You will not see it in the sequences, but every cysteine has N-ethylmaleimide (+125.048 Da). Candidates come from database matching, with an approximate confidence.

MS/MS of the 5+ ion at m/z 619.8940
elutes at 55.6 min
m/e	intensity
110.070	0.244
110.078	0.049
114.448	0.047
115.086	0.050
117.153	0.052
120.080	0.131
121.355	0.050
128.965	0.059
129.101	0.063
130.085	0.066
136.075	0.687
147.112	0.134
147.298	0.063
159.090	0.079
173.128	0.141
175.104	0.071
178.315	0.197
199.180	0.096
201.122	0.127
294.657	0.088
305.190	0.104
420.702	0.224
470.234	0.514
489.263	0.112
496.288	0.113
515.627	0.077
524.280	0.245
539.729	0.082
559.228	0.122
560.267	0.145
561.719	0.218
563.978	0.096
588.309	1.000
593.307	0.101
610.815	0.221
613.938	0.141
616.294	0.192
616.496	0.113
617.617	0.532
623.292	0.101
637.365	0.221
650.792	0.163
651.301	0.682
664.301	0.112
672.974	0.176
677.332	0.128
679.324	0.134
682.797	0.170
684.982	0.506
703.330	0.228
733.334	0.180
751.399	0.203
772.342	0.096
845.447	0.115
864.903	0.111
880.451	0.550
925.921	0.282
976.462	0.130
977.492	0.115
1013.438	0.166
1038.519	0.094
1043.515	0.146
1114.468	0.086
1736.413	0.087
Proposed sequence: ATTHLIGGEYTTGDSTHWIDVHDPSTQR - 0.90
PTMs: none; Calculated monoisotopic mass: 3094.4381 Da; Share of listed intensity explained: 60%; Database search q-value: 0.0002; Observed mass: 3094.434 Da; Order not fixed by the main ion series: A1-L5, G13-D14, S15-H17, W18-D20, P24-R28
Peak assignments: 588.309 y5, 136.075 immonium Y, 651.301 y17^3, 880.451 b9, 617.617 y16^3, 470.234 y8^2, 684.982 y18^3, 925.921 y16^2, 524.280 b5, 110.070 immonium H, 703.330 y6, 420.702 y7^2, 637.365 b6, 751.399 b8, 616.294 prec-H2O^5, 1043.515 b10, 560.267 y14^3, 677.332 y11^2, 616.496 prec-H2O^5+i, 496.288 a5, 294.657 y5^2, 159.090 immonium W

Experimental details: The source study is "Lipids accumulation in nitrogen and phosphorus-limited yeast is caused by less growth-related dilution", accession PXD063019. Species listed for the study: Yarrowia lipolytica and Rhodotorula toruloides. Experimental condition: strain: IFO0880; material: cells; method: label-free data-dependent acquisition, Orbitrap Fusion Lumos. The enzyme used for digestion was trypsin. The fragmentation method was HCD.